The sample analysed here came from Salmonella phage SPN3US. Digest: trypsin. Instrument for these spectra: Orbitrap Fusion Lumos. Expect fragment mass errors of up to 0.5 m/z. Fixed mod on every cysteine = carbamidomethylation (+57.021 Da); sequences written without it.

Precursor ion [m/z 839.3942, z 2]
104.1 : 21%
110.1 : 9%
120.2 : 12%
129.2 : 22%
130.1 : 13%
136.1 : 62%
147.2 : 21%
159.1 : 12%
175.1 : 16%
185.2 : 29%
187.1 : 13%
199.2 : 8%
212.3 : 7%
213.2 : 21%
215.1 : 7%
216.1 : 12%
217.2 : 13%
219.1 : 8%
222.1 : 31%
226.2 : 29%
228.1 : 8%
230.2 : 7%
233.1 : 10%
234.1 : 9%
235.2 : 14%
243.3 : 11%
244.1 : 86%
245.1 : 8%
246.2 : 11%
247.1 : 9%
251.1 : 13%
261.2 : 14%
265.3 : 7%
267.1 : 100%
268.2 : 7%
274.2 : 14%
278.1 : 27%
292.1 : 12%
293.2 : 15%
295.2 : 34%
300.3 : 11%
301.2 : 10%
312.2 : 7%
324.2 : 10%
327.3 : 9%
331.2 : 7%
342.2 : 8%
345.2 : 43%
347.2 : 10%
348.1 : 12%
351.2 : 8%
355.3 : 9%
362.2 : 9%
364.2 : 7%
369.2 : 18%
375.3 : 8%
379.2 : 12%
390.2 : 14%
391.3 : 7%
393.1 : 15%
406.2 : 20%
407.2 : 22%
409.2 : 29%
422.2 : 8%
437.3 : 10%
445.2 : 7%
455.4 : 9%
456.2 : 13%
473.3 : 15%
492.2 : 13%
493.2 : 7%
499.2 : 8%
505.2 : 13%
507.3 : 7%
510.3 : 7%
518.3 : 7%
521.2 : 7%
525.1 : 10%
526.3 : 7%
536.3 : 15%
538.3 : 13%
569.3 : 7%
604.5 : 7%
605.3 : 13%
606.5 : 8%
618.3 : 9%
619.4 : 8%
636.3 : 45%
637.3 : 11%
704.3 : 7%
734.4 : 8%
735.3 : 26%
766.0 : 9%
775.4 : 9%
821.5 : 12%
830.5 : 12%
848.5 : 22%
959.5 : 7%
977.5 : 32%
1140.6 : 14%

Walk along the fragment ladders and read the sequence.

Precursor (2+) at m/z 839.3942: neutral mass 1676.774 Da.

The y ladder begins at 19.018 (water plus a proton) and is read from the C-terminus:
y1 147.2: +128.2 = K/Q
y2 244.1: +96.9 = P
y3 345.2: +101.1 = T
y4 473.3: +128.1 = K/Q
y5 636.3: +163.0 = Y
y6 735.3: +99.0 = V
y7 848.5: +113.2 = L/I
y8 977.5: +129.0 = E
y9 1140.6: +163.1 = Y
From the last y ion to the intact peptide (MH+): 537.2 = an unresolved gap

b-ion ladder, read starting at the N-terminus, from a single proton (1.007):
b2 295.2: +294.2 = a gap (could be F + F, or F + M(+15.99), or M + Y, or M(+15.99) + M(+15.99), in either order)
b3 409.2: +114.0 = N
b4 538.3: +129.1 = E

These singly charged ions give only part of the sequence: {294.2}NEYELVY(K/Q)TP(K/Q). L stands for leucine or isoleucine, which have the same mass.

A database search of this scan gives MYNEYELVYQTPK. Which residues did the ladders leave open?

- MY: calculated 294.104, observed 294.2
Its calculated mass is 1676.776 Da, and the precursor gives 1676.774.

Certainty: confident
Annotation: 129.2: y1-H2O; 136.1: imm. Y; 147.2: y1; 244.1: y2; 267.1: a2; 295.2: b2; 345.2: y3; 409.2: b3; 456.2: y4-NH3; 473.3: y4; 510.3: a4; 521.2: b4-NH3; 538.3: b4; 618.3: y5-H2O; 636.3: y5; 637.3: y5 iso1; 735.3: y6; 830.5: parent-H2O 2+; 848.5: y7; 959.5: y8-H2O; 977.5: y8; 1140.6: y9